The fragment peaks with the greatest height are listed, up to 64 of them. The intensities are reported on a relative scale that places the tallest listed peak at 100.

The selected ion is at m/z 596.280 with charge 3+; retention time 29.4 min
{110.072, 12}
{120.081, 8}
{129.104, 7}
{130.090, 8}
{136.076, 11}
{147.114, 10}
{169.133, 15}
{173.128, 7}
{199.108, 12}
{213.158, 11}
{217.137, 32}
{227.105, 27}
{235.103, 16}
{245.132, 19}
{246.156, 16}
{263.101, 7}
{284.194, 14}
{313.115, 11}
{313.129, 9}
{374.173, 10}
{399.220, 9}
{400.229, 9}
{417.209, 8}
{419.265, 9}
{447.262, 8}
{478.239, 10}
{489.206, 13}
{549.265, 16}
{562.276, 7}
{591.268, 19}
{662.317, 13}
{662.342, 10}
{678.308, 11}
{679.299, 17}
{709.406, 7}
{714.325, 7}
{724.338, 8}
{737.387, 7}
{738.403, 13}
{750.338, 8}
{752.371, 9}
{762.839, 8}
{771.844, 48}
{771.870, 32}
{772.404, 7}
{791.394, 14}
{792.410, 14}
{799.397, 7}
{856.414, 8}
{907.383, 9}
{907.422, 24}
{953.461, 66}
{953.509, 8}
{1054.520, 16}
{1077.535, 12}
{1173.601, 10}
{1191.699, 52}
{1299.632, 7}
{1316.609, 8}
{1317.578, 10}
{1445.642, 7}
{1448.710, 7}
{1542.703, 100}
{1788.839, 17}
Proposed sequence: IMPEFDTPGHANSWGK
Estimated confidence: secure
Mods: none | Matched intensity: 40% | Bond coverage: 9 of 15 | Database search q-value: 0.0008 | Neutral mass: 1785.818 Da | Order not fixed by the main ion series: I1-M2, F5-D6, A11-G15
Peak annotations: y1 at 147.11, y6 at 662.32, y7 at 799.40, y8 at 856.41, y9 at 953.46, y10 at 1054.52, y12 at 1316.61, y13 at 1445.64, y14 at 1542.70, y14(2+) at 771.84, b2 at 245.13, y1-H2O at 129.10, y13-H2O(2+) at 714.33, y14-H2O(2+) at 762.84, a2 at 217.14, int. PEF at 374.17, imm. H at 110.07, imm. F at 120.08

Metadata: The sample originates from Schistosoma haematobium. First in-depth proteomic characterisation of Schistosoma haematobium extracts that interact with the host: adult excretory/secretory products, adult tegument, egg excretory/secretory products and soluble egg antigens. Adult ES, tegument and egg ES were fractionated by OFFGEL electrophoresis into 24 fractions per replicate, while soluble egg antigen samples were digested in solution; numbers of replicates differ between extracts. Experimental condition: strain: Egyptian strain. The proteins underwent trypsin digestion. Measured on TripleTOF 5600.